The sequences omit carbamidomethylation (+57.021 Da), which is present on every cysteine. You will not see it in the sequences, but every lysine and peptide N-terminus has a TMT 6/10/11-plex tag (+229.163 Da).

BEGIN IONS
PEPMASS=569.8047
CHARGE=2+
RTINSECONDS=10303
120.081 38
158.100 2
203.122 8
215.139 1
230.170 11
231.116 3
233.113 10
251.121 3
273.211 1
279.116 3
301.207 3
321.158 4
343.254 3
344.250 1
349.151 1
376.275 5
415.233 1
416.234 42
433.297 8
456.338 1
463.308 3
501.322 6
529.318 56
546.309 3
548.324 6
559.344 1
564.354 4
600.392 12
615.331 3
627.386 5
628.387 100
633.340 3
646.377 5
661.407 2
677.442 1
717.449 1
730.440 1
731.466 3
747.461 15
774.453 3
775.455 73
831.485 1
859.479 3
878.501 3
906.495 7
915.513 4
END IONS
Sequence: ADLVFMVD
Probability: 98%
Alternative assignments: none
Modifications: only the fixed ones
Backbone bonds with an ion: 6 of 7
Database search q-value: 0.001
From protein: Collagen alpha-1(XIV) chain (COL14A1, Q05707)
Position in protein: 1031-1038
Peptide ends: one end was not made by the enzyme
Annotated peaks: 233.113 = y2 +VD, 301.207 = b1 +A, 416.234 = b2 +D, 529.318 = b3 +L, 628.387 = b4 +V, 775.455 = b5 +F, 906.495 = b6 +M, 273.211 = a1, 501.322 = a3, 600.392 = a4, 747.461 = a5, 878.501 = a6, 203.122 = internal-MV-CO, 231.116 = internal-MV, 251.121 = internal-FM-CO, 279.116 = internal-FM, 120.081 = imm F, 230.170 = intact tag

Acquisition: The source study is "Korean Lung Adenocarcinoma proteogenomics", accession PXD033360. The sample was sourced from Homo sapiens. Conditions of this sample: material: lung tissue; clinical group: never-smoker lung adenocarcinoma without EGFR or ALK alteration; extract: tryptic peptides, high-pH reversed-phase fraction, global proteome; fraction: 10. The peptides result from digestion with trypsin. Instrument and fragmentation method: Q Exactive, HCD.